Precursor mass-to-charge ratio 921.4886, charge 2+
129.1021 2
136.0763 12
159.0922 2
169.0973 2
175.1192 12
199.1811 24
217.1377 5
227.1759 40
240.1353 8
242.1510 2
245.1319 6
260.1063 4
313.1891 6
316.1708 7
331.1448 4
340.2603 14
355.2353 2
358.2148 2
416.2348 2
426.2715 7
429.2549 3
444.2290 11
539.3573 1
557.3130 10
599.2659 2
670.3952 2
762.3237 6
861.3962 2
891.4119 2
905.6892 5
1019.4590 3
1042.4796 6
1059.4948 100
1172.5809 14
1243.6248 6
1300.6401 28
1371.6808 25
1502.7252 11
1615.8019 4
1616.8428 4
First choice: IILMAGAIPAAMTYYSR
Conf.: 99%
Calculated mass: 1840.9579 Da
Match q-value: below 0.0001
Neutral mass: 1840.963 Da
Annotated peaks:
imm Y 136.0763
internal-PA 169.0973
y(1) 175.1192
a(2) 199.1811
internal-LM-CO 217.1377
b(2) 227.1759
internal-PAA 240.1353
internal-GAI 242.1510
internal-LM 245.1319
internal-MAG 260.1063
internal-AGAI 313.1891
internal-LMA 316.1708
internal-MAGA 331.1448
b(3) 340.2603
internal-ILM 358.2148
internal-ILMA 429.2549
b(7) 670.3952
y(7) 891.4119
y(9)-NH3 1042.4796
y(9) 1059.4948
y(10) 1172.5809
y(11) 1243.6248
y(12) 1300.6401
y(13) 1371.6808
y(14) 1502.7252
y(15) 1615.8019

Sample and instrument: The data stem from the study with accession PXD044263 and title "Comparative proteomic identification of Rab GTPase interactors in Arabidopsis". Organism: Arabidopsis thaliana. Conditions of this sample: strain: Col-0; material: roots; treatment: naphthyl acetic acid; dose: 5 µM; time: 3 days after treatment (17 days growth); medium: 0.3x Murashige and Skoog, 1% sucrose, liquid; extract: anti-GFP co-immunoprecipitation of crosslinked microsomes. The protease used was trypsin. The instrument in this experiment was Q Exactive.